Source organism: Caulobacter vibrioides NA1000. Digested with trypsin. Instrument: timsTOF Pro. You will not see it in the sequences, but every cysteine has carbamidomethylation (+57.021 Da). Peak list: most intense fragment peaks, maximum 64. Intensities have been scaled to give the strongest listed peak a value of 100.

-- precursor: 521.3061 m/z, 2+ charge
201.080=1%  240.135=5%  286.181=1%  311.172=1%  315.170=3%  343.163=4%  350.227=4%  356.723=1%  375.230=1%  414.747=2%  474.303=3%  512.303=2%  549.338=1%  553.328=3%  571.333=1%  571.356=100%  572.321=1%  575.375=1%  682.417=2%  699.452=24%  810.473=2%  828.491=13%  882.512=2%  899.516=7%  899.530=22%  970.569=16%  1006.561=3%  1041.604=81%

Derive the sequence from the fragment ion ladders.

Given a precursor m/z of 521.3061 and a charge of 2+, the neutral mass equals 1040.598 Da.

y ions in order from the C-terminus, measured from water plus a proton (19.018):
y 375.230: +356.212 = a gap, left open
y 474.303: +99.073 = V
y 571.356: +97.053 = P
y 699.452: +128.096 = K
y 828.491: +129.039 = E
y 899.530: +71.039 = A
y 970.569: +71.039 = A
Subtract the last y ion from the whole peptide (MH+): 71.04 = A

What the steps support is AAAEKPV[gap 356.212]; they leave the rest open.

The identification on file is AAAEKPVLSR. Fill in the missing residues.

The gap of 356.212 is LSR, calculated 356.217.
The peptide's calculated mass is 1040.598 Da.

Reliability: 0.99
Peak identities: y5^2 286.181, b4 343.163, y6^2 350.227, y3 375.230, y7^2 414.747, y4 474.303, p-H2O^2 512.303, y5 571.356, y6-NH3 682.417, y6 699.452, y7-H2O 810.473, y7 828.491, y8-NH3 882.512, y8 899.530, y9 970.569, p 1041.604